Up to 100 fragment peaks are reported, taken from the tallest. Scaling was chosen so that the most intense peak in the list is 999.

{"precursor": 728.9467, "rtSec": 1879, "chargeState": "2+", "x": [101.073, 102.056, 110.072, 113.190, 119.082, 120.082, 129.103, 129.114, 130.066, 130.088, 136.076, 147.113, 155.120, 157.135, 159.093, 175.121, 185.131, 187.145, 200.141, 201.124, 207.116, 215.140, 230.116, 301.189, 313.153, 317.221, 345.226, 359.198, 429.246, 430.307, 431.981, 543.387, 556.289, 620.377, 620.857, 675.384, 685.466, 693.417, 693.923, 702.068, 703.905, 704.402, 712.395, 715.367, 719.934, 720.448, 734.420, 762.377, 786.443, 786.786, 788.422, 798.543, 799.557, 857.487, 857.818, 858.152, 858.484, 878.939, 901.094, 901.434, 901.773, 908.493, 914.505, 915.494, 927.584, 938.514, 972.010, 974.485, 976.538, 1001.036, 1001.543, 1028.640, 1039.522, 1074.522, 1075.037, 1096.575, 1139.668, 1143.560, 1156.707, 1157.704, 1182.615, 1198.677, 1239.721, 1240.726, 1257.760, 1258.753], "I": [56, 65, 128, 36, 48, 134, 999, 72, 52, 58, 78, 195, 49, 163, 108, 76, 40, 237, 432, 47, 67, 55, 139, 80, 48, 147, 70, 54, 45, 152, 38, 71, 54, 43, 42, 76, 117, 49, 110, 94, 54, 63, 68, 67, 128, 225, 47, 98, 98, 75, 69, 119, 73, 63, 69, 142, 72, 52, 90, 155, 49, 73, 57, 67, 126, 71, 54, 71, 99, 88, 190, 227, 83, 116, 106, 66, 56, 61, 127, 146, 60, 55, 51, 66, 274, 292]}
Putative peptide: AKTQTEIAAILGIK 99%
Modified residues: none | Molecular formula: C65H117N17O20 | Precursor error: +8.8 ppm | Share of listed intensity explained: 46% | Bond coverage: 11 of 13 | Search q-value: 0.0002 | Protein match: XRE family transcriptional regulator (C3Y92_11355, A0A4P6HMD7) | Position in protein: 19-32 | Precursor neutral mass: 1455.879 Da
Peak annotations:
immonium Q: 101.073
immonium E: 102.056
y1-H2O: 129.103
y1-NH3: 130.088
y1: 147.113
b2: 200.141
b3: 301.189
y3: 317.221
b4: 429.246
y4: 430.307
y5: 543.387
y12-H2O++: 620.377
y12-NH3++: 620.857
y7: 685.466
y13++: 693.417
precursor-H2O++: 719.934
y8: 798.543
b9: 914.505
y9: 927.584
y10: 1028.640
y11-NH3: 1139.668
y11: 1156.707
y11 isotope: 1157.704
y12-H2O: 1239.721
y12-NH3: 1240.726
y12: 1257.760
y12 isotope: 1258.753

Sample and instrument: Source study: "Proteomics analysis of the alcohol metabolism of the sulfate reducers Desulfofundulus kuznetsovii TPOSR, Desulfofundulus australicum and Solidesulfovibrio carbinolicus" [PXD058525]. Experimental condition: material: cells; genotype: wild type; treatment: electron donor: ethanol; dose: 20 mM; medium: sulfate basal medium with cobalt and vitamin B12; time: mid-exponential phase. The proteins had been digested by trypsin. MS instrument: Orbitrap Exploris 480 | fragmentation: HCD.